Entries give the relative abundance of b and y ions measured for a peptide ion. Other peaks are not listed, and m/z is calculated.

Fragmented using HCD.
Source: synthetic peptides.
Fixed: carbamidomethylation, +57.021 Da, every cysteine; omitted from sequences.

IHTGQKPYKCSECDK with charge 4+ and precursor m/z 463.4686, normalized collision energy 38
147.113;0.411[y1] 251.150;1.000[b2]
262.140;0.205[y2] 352.198;0.175[b3]
422.170;0.507[y3] 545.221;0.341[y8++]
551.213;0.156[y4] 593.747;0.401[y9++]
638.245;0.495[y5] 798.276;0.694[y6]
926.371;0.519[y7] 1089.434;0.261[y8]
1186.487;0.320[y9]

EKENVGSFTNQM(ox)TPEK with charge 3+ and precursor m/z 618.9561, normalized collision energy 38
147.113;0.283[y1] 258.145;0.235[b2]
276.155;0.117[y2] 373.208;1.000[y3]
387.187;0.089[b3] 432.200;0.022[y7++]
474.256;0.329[y4] 501.230;0.078[b4]
556.258;0.028[y9++] 600.299;0.082[b5]
621.291;0.283[y5] 657.320;0.053[b6]
691.306;0.045[b12++] 744.352;0.108[b7]
749.350;0.142[y6] 863.393;0.239[y7]
863.409;0.239[y15++] 891.421;0.051[b8]
964.440;0.149[y8] 992.468;0.026[b9]

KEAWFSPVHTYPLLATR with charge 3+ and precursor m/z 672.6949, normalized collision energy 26
175.119;0.038[y1] 258.145;0.256[b2]
329.182;0.075[b3] 335.716;0.048[y6++]
460.288;0.045[y4] 536.301;0.312[y9++]
541.775;0.472[b9++] 592.298;0.431[b10++]
634.362;0.176[y11++] 662.330;0.046[b5]
670.425;1.000[y6] 673.830;0.250[b11++]
677.878;0.208[y12++] 751.412;0.329[y13++]
833.488;0.380[y7] 844.451;0.389[y14++]
870.959;0.134[b15++] 879.970;0.765[y15++]
934.536;0.468[y8] 944.491;0.614[y16++]
945.483;0.665[b8] 1071.595;0.078[y9]

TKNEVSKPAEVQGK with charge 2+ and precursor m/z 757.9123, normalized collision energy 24
204.134;0.262[y2] 230.150;0.153[b2]
332.193;0.316[y3] 431.261;0.246[y4]
473.235;0.231[b4] 572.304;0.347[b5]
643.341;0.797[y12++] 707.388;0.150[y13++]
728.394;1.000[y7] 787.431;0.555[b7]
856.489;0.193[y8] 943.521;0.594[y9]
1042.589;0.453[y10] 1084.563;0.199[b10]
1183.632;0.335[b11] 1285.675;0.262[y12]
1311.690;0.316[b12]

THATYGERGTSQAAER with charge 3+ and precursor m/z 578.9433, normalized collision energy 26
175.119;0.027[y1] 239.114;0.388[b2]
310.151;0.085[b3] 411.199;0.026[b4]
446.236;0.006[y4] 458.717;0.006[b8++]
488.252;0.010[y9++] 552.773;0.016[y10++]
574.262;0.049[b5] 581.284;0.051[y11++]
662.816;0.069[y12++] 713.339;0.237[y13++]
716.334;0.015[b14++] 748.858;1.000[y14++]
780.856;0.014[b15++] 817.388;0.010[y15++]

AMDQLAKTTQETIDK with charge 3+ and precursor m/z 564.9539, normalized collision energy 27
147.113;0.035[y1] 203.085;0.125[b2]
262.140;0.056[y2] 318.112;0.045[b3]
375.224;0.020[y3] 379.697;0.003[b7++]
430.221;0.003[b8++] 446.170;0.026[b4]
468.238;0.004[y8++] 476.271;0.044[y4]
532.285;0.065[y9++] 544.774;0.003[b10++]
567.804;0.178[y10++] 605.314;0.048[y5]
609.295;0.004[b11++] 624.346;0.216[y11++]
630.292;0.010[b6] 688.375;0.143[y12++]
716.361;0.019[b13++] 733.373;0.055[y6]
745.888;1.000[y13++] 758.387;0.010[b7]
811.409;0.120[y14++] 834.420;0.057[y7]
859.434;0.009[b8] 935.468;0.101[y8]
960.482;0.005[b9] 1063.563;0.036[y9]
1134.600;0.035[y10] 1247.684;0.010[y11]

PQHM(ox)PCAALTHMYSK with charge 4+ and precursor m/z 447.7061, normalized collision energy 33
147.113;0.701[y1] 182.092;0.166[b3++]
199.108;0.130[y3++] 226.119;0.256[b2]
234.145;0.776[y2] 255.610;0.265[b4++]
333.157;0.330[y5++] 363.178;1.000[b3]
383.681;0.257[y6++] 384.152;0.087[b6++]
397.208;0.489[y3] 419.670;0.278[b7++]
420.859;0.044[b11+++] 426.870;0.129[y11+++]
440.223;0.069[y7++] 455.189;0.210[b8++]
475.742;0.053[y8++] 510.213;0.382[b4]
511.260;0.051[y9++] 528.249;0.676[y4]
591.276;0.160[y10++] 639.802;0.071[y11++]
665.308;0.488[y5] 766.355;0.457[y6]
879.439;0.218[y7] 909.371;0.074[b8]
950.476;0.178[y8] 1021.514;0.128[y9]

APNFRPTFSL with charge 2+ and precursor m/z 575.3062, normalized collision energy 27
132.102;0.120[y1] 169.097;0.113[b2]
219.134;0.303[y2] 283.140;0.031[b3]
366.202;0.030[y3] 392.709;0.016[b7++]
430.208;0.026[b4] 466.243;0.095[b8++]
491.261;0.016[y8++] 509.759;0.247[b9++]
539.788;1.000[y9++] 564.303;0.124[y5]
586.310;0.132[b5] 720.404;0.129[y6]
784.410;0.088[b7] 867.472;0.156[y7]
931.478;0.275[b8] 981.515;0.420[y8]
1018.510;0.141[b9] 1078.568;0.053[y9]

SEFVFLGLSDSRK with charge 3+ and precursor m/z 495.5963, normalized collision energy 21
147.113;0.022[y1] 217.082;0.305[b2]
364.150;0.036[b3] 381.709;0.020[y7++]
438.251;0.033[y8++] 463.219;0.019[b4]
511.785;0.201[y9++] 561.319;0.217[y10++]
592.305;0.037[y5] 634.854;1.000[y11++]
699.375;0.055[y12++] 762.410;0.034[y7]
875.495;0.018[y8]

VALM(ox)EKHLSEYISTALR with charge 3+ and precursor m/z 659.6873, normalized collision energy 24
171.113;0.262[b2] 175.119;0.106[y1]
284.197;0.114[b3] 359.240;0.078[y3]
413.218;0.132[b7++] 431.232;0.039[b4]
460.288;0.197[y4] 469.760;0.249[b8++]
513.276;0.252[b9++] 547.320;1.000[y5]
560.275;0.060[b5] 576.817;0.046[y10++]
577.797;0.364[b10++] 645.346;0.343[y11++]
709.394;0.156[y12++] 715.871;0.385[b12++]
759.387;0.095[b13++] 773.915;0.092[y13++]
823.467;0.327[y7] 845.429;0.036[b15++]
847.433;0.287[y14++] 903.975;0.350[y15++]
938.513;0.058[b8] 939.493;0.147[y16++]
952.510;0.175[y8] 1025.545;0.189[b9]
1039.542;0.332[y9] 1152.626;0.035[y10]
1154.587;0.039[b10]

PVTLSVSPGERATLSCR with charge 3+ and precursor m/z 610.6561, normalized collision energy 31
175.119;0.034[y1] 197.128;0.197[b2]
298.176;0.121[b3] 411.260;0.024[b4]
432.229;0.012[y7++] 498.292;0.014[b5]
525.261;0.019[y9++] 573.788;0.062[y10++]
617.304;0.137[y11++] 666.838;0.139[y12++]
707.350;0.026[y6] 710.354;0.488[y13++]
766.896;0.261[y14++] 817.420;1.000[y15++]
866.954;0.147[y16++]

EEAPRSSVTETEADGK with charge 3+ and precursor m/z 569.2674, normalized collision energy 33
147.113;0.112[y1] 204.134;0.637[y2]
259.092;0.170[b2] 310.648;0.068[y6++]
319.161;0.288[y3] 330.130;0.017[b3]
379.177;0.009[b7++] 390.198;0.422[y4]
425.693;0.060[y8++] 479.235;0.010[b9++]
519.241;0.373[y5] 583.283;0.011[b5]
620.289;1.000[y6] 640.310;0.046[y12++]
688.836;0.501[y13++] 724.355;0.695[y14++]
749.331;0.527[y7] 757.348;0.132[b7]
788.876;0.128[y15++] 850.379;0.574[y8]
856.416;0.145[b8] 949.447;0.024[y9]
957.464;0.057[b9] 1086.506;0.036[b10]
1123.511;0.008[y11]

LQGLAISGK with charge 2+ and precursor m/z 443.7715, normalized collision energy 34
147.113;0.226[y1] 204.134;0.196[y2]
242.150;0.632[b2] 291.166;0.778[y3]
299.171;0.174[b3] 404.250;0.276[y4]
475.287;0.307[y5] 483.293;0.023[b5]
588.372;0.078[y6] 645.393;1.000[y7]
773.452;0.129[y8]

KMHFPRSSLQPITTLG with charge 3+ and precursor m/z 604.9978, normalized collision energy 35
189.123;0.158[y2] 260.143;0.024[b2]
290.171;0.019[y3] 391.219;0.008[y4]
397.202;0.037[b3] 399.216;0.025[b6++]
486.248;0.014[b8++] 542.790;0.115[b9++]
544.270;0.047[b4] 606.819;1.000[b10++]
655.345;0.227[b11++] 711.887;0.143[b12++]
762.411;0.041[b13++] 812.935;0.032[b14++]
971.488;0.008[b8] 1084.572;0.049[b9]
1212.631;0.122[b10]